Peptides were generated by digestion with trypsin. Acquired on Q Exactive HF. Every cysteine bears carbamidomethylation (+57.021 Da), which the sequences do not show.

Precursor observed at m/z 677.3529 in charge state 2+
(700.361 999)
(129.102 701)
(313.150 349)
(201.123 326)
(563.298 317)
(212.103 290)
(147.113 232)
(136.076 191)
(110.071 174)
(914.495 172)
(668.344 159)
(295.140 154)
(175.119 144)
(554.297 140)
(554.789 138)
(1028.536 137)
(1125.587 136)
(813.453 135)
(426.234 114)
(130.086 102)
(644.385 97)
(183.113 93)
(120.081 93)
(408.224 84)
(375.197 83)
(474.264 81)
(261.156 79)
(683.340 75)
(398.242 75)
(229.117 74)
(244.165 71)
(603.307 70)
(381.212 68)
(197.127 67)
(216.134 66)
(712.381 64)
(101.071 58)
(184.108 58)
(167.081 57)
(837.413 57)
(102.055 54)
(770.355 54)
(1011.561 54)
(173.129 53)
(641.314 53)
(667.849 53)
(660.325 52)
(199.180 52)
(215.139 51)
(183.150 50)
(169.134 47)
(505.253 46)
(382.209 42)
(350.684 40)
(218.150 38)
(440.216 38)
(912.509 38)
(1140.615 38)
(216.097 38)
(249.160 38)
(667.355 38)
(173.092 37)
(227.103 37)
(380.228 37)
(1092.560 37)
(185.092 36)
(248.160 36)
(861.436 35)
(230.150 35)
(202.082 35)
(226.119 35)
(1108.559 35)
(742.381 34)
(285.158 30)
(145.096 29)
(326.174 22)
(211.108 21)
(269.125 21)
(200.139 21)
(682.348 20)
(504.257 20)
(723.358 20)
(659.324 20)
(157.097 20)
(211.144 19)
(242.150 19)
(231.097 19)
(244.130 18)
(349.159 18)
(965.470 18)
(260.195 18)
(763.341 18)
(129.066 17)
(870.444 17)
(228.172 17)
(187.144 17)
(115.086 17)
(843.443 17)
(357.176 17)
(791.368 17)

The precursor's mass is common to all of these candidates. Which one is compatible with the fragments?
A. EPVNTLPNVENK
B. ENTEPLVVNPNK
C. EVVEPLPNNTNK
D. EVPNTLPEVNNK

The answer is D, EVPNTLPEVNNK. For the b and y ions, the match counts are 11 for A, 2 for B, 6 for C and 15 for D.

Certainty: 99%
Ions assigned:
- 102.055: a1
- 129.102: y1-H2O
- 130.086: y1-NH3
- 147.113: y1
- 169.134: int(VP-CO)
- 183.150: int(LP-CO)
- 184.108: int(PN-CO)
- 187.144: int(TL-CO)
- 197.127: int(VP)
- 201.123: a2
- 211.108: b2-H2O
- 211.144: int(LP)
- 212.103: int(PN)
- 215.139: int(TL)
- 216.097: int(NT)
- 227.103: int(PE)
- 229.117: b2
- 244.130: y2-NH3
- 261.156: y2
- 295.140: int(PNT-H2O)
- 313.150: int(PNT)
- 326.174: b3
- 350.684: y6²⁺
- 375.197: y3
- 426.234: int(PNTL)
- 440.216: b4
- 474.264: y4
- 554.297: y10-H2O²⁺
- 554.789: y10-NH3²⁺
- 563.298: y10²⁺
- 603.307: y5
- 668.344: prec-H2O²⁺
- 682.348: y6-H2O
- 683.340: y6-NH3
- 700.361: y6
- 813.453: y7
- 914.495: y8
- 1028.536: y9
- 1108.559: y10-NH3
- 1125.587: y10